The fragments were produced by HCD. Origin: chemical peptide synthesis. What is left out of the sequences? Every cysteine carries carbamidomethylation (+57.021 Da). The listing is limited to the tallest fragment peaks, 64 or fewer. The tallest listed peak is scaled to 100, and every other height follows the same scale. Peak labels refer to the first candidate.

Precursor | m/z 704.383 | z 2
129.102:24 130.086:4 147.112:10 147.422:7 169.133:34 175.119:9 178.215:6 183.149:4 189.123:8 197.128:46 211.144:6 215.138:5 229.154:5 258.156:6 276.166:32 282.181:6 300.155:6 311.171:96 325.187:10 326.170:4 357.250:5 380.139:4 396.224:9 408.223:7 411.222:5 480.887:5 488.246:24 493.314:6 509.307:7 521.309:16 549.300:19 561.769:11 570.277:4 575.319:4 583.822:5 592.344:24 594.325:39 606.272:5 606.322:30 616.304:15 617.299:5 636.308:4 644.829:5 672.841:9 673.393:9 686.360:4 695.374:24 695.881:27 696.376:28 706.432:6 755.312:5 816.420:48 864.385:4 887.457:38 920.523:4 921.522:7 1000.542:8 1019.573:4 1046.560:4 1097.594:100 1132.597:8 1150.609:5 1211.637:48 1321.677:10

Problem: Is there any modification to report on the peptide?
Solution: Modifications to report: none.

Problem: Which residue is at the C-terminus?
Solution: It is arginine (R).

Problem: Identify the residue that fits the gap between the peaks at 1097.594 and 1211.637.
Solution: Gap of 114.043 observed, consistent with residue mass 114.043 for asparagine (N).

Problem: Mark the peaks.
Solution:
175.119  y1 +R
276.166  y2 +T
488.246  y4 +PD
616.304  y5 +Q
816.420  y7 +IS
887.457  y8 +A
1000.542  y9 +L
1097.594  y10 +P
549.300  y10 2+
1211.637  y11 +N
606.322  y11 2+
197.128  b2 +PV
311.171  b3 +N
408.223  b4 +P
521.309  b5 +L
592.344  b6 +A
920.523  b9 +ISQ
1132.597  b11 +PD
258.156  y2-H2O
575.319  b6-NH3
169.133  a2
493.314  a5
695.374  precursor-H2O 2+
183.149  internal PL-CO
211.144  internal PL
282.181  internal PLA
325.187  internal NPL
396.224  internal NPLA
695.881  precursor-H2O 2+ isotope
696.376  precursor-H2O 2+ 2nd isotope

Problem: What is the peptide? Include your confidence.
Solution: PVNPLAISQPDTR
Reliability: secure, 99%

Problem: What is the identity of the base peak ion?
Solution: The ion observed at m/z 1097.594 is y10. It represents the last 10 residues (PLAISQPDTR), charge 1+.

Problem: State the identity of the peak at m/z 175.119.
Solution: For m/z 175.119, the assignment is y1: the last residue (R), charge 1+.

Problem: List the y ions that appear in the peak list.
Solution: y1, y2, y4, y5, y7, y8, y9, y10 and y11.

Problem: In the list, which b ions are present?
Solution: b2, b3, b4, b5, b6, b9 and b11.